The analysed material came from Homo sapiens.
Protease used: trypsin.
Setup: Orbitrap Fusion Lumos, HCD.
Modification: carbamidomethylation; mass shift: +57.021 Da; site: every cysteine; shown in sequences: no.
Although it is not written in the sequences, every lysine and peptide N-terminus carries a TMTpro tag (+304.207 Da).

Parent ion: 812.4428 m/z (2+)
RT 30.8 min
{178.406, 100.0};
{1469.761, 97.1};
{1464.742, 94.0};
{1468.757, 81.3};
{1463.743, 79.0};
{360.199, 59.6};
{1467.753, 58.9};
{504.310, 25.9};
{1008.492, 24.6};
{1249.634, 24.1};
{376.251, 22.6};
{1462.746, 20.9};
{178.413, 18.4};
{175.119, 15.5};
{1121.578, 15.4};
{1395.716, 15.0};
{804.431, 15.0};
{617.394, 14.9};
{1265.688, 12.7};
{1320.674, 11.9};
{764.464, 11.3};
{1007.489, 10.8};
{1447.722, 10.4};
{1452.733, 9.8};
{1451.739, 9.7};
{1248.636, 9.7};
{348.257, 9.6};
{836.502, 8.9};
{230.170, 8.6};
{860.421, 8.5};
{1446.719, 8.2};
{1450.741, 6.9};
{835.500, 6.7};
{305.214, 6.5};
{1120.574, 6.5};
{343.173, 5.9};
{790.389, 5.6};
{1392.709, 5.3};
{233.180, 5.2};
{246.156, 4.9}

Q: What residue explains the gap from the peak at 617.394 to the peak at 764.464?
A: The gap amounts to 147.070; the matching residue is phenylalanine (F) at residue mass 147.068.

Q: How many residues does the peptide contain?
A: 12 residues long.

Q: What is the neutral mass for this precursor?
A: Result 1622.871 Da; calc: (m/z − 1.00728) × 2.

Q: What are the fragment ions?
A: 360.199 -> y3 | 504.310 -> b2 | 376.251 -> b1 | 175.119 -> y1 | 617.394 -> b3 | 764.464 -> b4 | 1007.489 -> y9 | 1248.636 -> y11 | 348.257 -> a1 | 860.421 -> y8 | 835.500 -> b5 | 305.214 -> tag ion | 1120.574 -> y10 | 343.173 -> y3-NH3 | 246.156 -> y2

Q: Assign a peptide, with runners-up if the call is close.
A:
1) AQIFANTVDNAR 99%

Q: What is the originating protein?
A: Keratin, type I cytoskeletal 18 (KRT18, P05783), residues 138 to 149.

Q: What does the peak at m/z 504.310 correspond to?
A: Ion b2 is the peak at m/z 504.310: the first 2 residues (AQ), charge 1+.

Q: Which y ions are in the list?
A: y1, y2, y3, y8, y9, y10 and y11.

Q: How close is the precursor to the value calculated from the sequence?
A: The calculated value is m/z 812.4423, and the resulting error is +0.6 ppm.